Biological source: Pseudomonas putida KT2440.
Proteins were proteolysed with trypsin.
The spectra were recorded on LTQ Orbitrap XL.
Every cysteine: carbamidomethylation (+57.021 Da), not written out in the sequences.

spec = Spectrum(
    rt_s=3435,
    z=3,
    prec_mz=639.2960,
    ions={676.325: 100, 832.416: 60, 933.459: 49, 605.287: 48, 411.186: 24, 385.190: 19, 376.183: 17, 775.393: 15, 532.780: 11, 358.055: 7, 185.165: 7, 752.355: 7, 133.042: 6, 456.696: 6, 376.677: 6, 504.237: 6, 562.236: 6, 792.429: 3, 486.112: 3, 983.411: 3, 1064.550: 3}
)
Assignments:
* 376.18 = y3
* 504.24 = y4
* 605.29 = y5
* 676.33 = y6
* 775.39 = y7
* 832.42 = y8
* 933.46 = y9
* 411.19 = b3
* 752.36 = b6
* 376.68 = b6++
* 456.70 = b7++
* 983.41 = b8
* 562.24 = b10-H2O++
* 133.04 = immonium C(cam)
Proposed sequence: ICHLNNCATGVATQNDK 99%
Molecular formula: C76H126N26O28S2
Monoisotopic mass: 1914.8676 Da
Precursor mass error: -0.8 ppm
Explained intensity: 87%
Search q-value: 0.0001
Residues the ladder does not order: I1-H3, L4-N6, N15-K17